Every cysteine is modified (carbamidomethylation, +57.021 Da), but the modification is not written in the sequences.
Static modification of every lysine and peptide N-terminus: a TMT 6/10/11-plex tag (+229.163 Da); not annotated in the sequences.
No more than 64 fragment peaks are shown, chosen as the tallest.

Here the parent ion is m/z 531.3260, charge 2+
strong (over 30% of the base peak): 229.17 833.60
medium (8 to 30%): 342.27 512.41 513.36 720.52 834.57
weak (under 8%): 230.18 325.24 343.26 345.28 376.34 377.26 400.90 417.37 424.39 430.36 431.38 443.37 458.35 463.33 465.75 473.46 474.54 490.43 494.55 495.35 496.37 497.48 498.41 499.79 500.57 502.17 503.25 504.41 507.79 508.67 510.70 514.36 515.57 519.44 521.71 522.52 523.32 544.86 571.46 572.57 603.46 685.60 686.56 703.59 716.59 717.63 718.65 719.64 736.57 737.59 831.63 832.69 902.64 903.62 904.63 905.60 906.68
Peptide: M(ox)LAARVR
Match probability: 0.30
Other candidates: M(ox)LARGLR [0.30]
Precursor neutral mass: 1060.637 Da
Interpreted peaks under the best match: b2 at 490.43

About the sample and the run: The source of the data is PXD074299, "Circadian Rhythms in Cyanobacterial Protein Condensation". Source organism: Synechococcus elongatus PCC 7942 = FACHB-805. The study asks how the circadian clock controls glycogen metabolism in the cyanobacterium Synechococcus elongatus PCC 7942, focusing on rhythmic condensation of glycogen synthase GlgA. Cells collected at dawn and dusk were separated into insoluble pellet and soluble supernatant fractions, and their proteomes were compared by TMT-labelled quantitative proteomics. Sample details: strain: PCC 7942; time: dusk; extract: insoluble pellet fraction. Digested with trypsin. Instrument used: Orbitrap Fusion Lumos. Fragmentation used: CID. Expect fragment mass errors of up to 0.5 m/z.